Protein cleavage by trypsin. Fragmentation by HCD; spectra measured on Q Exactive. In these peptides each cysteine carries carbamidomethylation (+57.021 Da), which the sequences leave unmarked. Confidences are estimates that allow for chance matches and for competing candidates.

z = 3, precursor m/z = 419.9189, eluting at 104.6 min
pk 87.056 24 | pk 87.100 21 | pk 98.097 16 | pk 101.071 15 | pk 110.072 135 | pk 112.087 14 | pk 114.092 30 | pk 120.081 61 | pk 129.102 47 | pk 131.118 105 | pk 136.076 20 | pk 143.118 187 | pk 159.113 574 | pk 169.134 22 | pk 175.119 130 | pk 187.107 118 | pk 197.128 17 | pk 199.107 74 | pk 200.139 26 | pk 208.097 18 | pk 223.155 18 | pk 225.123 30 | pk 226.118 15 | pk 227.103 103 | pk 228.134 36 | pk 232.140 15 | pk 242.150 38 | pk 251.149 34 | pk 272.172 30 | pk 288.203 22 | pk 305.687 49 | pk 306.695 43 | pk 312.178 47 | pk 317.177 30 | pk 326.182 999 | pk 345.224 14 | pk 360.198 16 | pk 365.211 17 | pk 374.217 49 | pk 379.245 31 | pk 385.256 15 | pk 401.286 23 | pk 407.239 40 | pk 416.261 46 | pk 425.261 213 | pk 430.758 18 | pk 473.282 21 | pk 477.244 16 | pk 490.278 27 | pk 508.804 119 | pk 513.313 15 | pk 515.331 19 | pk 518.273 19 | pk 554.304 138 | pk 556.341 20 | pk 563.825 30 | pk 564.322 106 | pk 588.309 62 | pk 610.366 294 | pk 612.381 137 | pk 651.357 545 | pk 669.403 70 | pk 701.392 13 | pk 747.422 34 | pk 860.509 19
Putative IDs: unknown
Precursor neutral mass: 1256.735 Da